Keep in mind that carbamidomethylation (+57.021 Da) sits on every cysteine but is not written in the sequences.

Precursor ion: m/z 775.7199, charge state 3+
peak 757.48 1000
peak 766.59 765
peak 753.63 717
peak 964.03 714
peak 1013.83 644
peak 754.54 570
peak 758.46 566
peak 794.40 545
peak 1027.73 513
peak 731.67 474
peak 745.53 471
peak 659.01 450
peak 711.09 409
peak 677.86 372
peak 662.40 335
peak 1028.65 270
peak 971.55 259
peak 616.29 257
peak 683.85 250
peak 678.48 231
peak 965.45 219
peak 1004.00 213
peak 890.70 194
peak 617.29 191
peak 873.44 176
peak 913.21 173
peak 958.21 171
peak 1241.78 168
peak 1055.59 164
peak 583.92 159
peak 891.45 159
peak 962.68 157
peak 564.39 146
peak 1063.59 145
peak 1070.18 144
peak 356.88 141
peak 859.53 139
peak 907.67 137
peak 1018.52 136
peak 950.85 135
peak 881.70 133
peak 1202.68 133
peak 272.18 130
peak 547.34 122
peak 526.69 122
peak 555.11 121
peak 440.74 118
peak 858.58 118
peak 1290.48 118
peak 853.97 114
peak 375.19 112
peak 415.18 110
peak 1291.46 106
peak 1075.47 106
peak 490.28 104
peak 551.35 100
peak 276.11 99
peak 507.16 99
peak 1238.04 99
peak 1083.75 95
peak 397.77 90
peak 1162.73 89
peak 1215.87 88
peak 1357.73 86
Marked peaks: 272.18 y2 +PR | 564.39 y4 +YE | 794.40 y6 +TE | 397.77 y6++ | 677.86 y11++ | 890.70 y15++ | 964.03 y16++ +M[Oxidation] | 1013.83 y17++ +V | 1070.18 y18++ +L | 858.58 b8 | 971.55 b9 +L | 766.59 b14++ | 1027.73 b18++ | 757.48 b14-H2O++ | 1018.52 b18-H2O++ | 881.70 b16++ or y15-H2O++
Possible sequences:
* DALVM[Oxidation]AQILKDM[Oxidation]GITEYEPR (0.99)
Molecular formula: C100H165N25O34S2; Mass error: -0.6 ppm; Intensity explained: 38%; Bond coverage: 9 of 19; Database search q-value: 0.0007; Precursor neutral mass: 2324.138 Da

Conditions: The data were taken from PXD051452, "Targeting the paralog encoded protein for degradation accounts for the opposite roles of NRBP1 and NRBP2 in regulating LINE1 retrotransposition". Species of origin: Homo sapiens. Recorded for this sample: strain: MCF-7; material: cells; extract: immunoprecipitate, in-gel trypsin digest. The protease used was trypsin. Expect fragment mass errors of up to 0.5 m/z.